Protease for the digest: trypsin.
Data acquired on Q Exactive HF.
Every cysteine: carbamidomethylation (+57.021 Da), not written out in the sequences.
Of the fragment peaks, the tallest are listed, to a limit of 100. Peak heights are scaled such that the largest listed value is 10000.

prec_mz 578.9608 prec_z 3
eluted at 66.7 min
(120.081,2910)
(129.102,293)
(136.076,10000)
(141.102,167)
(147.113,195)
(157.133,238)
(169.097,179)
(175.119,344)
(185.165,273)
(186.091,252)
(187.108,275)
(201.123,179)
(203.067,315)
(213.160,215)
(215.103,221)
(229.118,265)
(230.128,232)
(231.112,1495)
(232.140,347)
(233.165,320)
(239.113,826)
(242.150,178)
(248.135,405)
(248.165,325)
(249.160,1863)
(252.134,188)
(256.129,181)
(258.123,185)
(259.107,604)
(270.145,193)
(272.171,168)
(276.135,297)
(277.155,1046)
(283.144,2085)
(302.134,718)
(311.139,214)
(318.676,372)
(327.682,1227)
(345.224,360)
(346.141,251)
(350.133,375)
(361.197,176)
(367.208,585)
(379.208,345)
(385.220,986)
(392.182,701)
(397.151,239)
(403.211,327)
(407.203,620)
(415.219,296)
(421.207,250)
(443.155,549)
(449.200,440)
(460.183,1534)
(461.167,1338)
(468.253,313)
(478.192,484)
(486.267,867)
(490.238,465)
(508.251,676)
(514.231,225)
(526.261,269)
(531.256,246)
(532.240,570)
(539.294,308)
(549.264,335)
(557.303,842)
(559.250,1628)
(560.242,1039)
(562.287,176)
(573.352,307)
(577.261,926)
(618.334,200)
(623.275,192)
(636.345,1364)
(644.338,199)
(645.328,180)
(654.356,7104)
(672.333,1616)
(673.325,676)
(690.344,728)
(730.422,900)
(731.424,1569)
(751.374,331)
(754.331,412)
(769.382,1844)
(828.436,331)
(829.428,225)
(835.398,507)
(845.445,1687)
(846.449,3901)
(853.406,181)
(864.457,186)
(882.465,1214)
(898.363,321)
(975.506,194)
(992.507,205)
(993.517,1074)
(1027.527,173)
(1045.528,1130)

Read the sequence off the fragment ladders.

A neutral mass of 1733.861 Da follows from the precursor at m/z 578.9608 with charge 3+.

y series, reading in from the C-terminus, initial value water plus a proton (19.018):
y1 147.113: +128.095 = K
y3 385.220: +238.107 = maybe H + T; order not shown
y4 486.267: +101.047 = T
y5 557.303: +71.036 = A
y6 654.356: +97.053 = P
y7 769.382: +115.026 = D
y8 882.465: +113.083 = L/I
y9 1045.528: +163.063 = Y
Going from the last y ion to the whole peptide (MH+): 689.34 = an unread stretch

We read the b series from the N-terminus, starting from a proton (1.007):
b2 276.135: +275.128 = maybe F + Q, or K + M(+15.99); order not shown
b4 478.192: +202.057 = maybe D + S; order not shown
b5 577.261: +99.069 = V
b6 690.344: +113.083 = L/I
b7 853.406: +163.062 = Y

Sequence with mass gaps: [275.128][202.057]VLYLDPAT[238.107]K. Leu and Ile weigh the same, so both are written L.

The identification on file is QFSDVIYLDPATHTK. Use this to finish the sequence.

The gap of 275.128 is QF, calculated 275.127.
The gap of 202.057 is SD, calculated 202.059.
The gap of 238.107 is HT, calculated 238.107.
Whole peptide: calculated 1733.862 Da, measured 1733.861.

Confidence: 99%
Explained peaks: 136.076 (immonium Y) | 654.356 (y6) | 120.081 (immonium F) | 249.160 (internal-IY-CO) | 769.382 (y7) | 559.250 (b5-H2O) | 672.333 (b6-H2O) | 460.183 (b4-H2O) | 636.345 (y6-H2O) | 461.167 (b4-NH3) | 327.682 (y6^2) | 882.465 (y8) | 1045.528 (y9) | 277.155 (internal-IY) | 385.220 (y3) | 577.261 (b5) | 486.267 (y4) | 557.303 (y5) | 239.113 (internal-TH) | 690.344 (b6) | 302.134 (internal-SDV) | 392.182 (internal-YLD) | 508.251 (internal-PATHT) | 673.325 (b6-NH3) | 407.203 (internal-PATH) | 259.107 (b2-NH3) | 367.208 (y3-H2O) | 835.398 (b7-H2O) | 478.192 (b4) | 449.200 (internal-FSDV) | 350.133 (internal-FSD) | 318.676 (y6-H2O^2) | 549.264 (a5) | 751.374 (y7-H2O) | 203.067 (internal-SD) | 468.253 (y4-H2O) | 539.294 (y5-H2O) | 276.135 (b2) | 415.219 (internal-SDVI) | 129.102 (y1-H2O) | 187.108 (internal-DV-CO) | 185.165 (internal-VI-CO) | 229.118 (internal-LD) | 346.141 (b3-NH3) | 215.103 (internal-DV) | 213.160 (internal-VI) | 147.113 (y1) | 270.145 (internal-PAT) | 252.134 (internal-PAT-H2O) | 864.457 (y8-H2O) | 258.123 (b2-H2O) | 853.406 (b7) | 201.123 (internal-LD-CO) | 169.097 (internal-PA) | 1027.527 (y9-H2O) | 141.102 (internal-PA-CO)